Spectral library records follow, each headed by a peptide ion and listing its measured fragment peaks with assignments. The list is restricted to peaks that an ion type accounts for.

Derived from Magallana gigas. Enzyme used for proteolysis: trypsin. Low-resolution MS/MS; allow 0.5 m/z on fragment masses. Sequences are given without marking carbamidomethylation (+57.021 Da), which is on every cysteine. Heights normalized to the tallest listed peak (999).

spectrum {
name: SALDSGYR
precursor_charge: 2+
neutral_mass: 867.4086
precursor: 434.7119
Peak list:
131.11 86 a2; 159.09 232 b2; 175.13 65 y1; 272.23 149 b3; 346.92 102 y6-H2O 2+
355.85 533 y6 2+; 387.36 164 b4; 391.37 53 y7 2+; 395.35 216 y3; 425.60 780 precursor-H2O 2+
474.28 69 b5; 482.25 271 y4; 483.37 64 y4 isotope; 597.29 679 y5; 598.30 120 y5 isotope
692.43 42 y6-H2O; 710.37 999 y6; 711.36 247 y6 isotope
}
Posterior probability: 99%

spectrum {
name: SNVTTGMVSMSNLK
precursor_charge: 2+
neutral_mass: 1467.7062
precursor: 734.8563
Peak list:
402.25 146 b4; 461.26 265 y4; 592.33 252 y5; 679.34 780 y6; 726.01 999 precursor-H2O 2+
773.35 146 b8-NH3; 778.44 402 y7; 790.39 317 b8; 877.35 152 b9; 909.42 227 y8
966.44 750 y9; 1067.48 470 y10; 1168.53 482 y11; 1169.50 151 y11 isotope; 1322.58 185 b13
}
Posterior probability: 90%

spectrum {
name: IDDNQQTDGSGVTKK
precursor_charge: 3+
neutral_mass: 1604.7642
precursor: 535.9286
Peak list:
229.10 48 b2; 338.88 42 y7 2+; 446.85 30 y9 2+; 574.84 32 y11 2+; 631.92 104 y12 2+
676.33 29 y7; 689.48 937 y13 2+; 738.06 155 y14-H2O 2+; 747.01 999 y14 2+
}
Posterior probability: 99%

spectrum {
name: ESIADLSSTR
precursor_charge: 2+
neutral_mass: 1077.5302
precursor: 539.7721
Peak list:
276.24 151 y2; 312.28 206 b3-H2O; 363.34 441 y3; 383.33 262 b4-H2O; 450.32 999 y4
498.27 713 b5-H2O; 499.20 143 b5-H2O isotope; 530.89 861 precursor-H2O 2+; 563.36 574 y5; 678.43 688 y6
698.36 334 b7-H2O; 749.42 470 y7; 803.50 154 b8; 862.49 149 y8
}
Posterior probability: 99%